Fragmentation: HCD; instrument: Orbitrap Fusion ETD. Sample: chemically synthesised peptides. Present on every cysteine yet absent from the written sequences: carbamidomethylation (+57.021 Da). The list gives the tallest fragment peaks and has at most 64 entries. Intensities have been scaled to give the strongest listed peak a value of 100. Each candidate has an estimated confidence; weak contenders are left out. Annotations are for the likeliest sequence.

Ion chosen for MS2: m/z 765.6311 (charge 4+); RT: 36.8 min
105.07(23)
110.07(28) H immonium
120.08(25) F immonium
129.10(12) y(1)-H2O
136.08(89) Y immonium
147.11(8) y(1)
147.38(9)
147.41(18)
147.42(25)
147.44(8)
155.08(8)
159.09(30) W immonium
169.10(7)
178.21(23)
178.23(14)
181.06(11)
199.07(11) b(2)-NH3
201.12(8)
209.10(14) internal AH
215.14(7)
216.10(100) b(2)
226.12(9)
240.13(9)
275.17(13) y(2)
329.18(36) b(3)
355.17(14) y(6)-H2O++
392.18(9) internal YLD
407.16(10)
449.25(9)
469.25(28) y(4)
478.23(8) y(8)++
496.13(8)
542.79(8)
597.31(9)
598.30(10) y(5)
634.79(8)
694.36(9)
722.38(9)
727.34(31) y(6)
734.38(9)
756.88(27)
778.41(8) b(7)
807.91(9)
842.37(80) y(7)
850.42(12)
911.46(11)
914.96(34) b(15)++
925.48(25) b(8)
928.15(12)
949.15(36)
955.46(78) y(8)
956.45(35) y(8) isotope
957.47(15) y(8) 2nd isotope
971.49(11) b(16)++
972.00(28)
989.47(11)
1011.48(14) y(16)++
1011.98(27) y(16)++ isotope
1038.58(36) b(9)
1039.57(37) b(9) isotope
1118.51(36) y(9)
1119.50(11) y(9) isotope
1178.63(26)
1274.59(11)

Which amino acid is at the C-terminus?
Lysine, K.

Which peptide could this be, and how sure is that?
SQLLAHQFIWNM[+15.9949]KTNIYLDEEGHQK (secure)

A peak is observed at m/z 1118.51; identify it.
m/z 1118.51 corresponds to y(9), i.e. the last 9 residues (YLDEEGHQK), charge 1+.

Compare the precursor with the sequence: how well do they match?
Theoretical m/z 765.6315; mass error -0.6 ppm.

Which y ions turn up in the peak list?
y1, y2, y4, y5, y6, y7, y8, y9 and y16.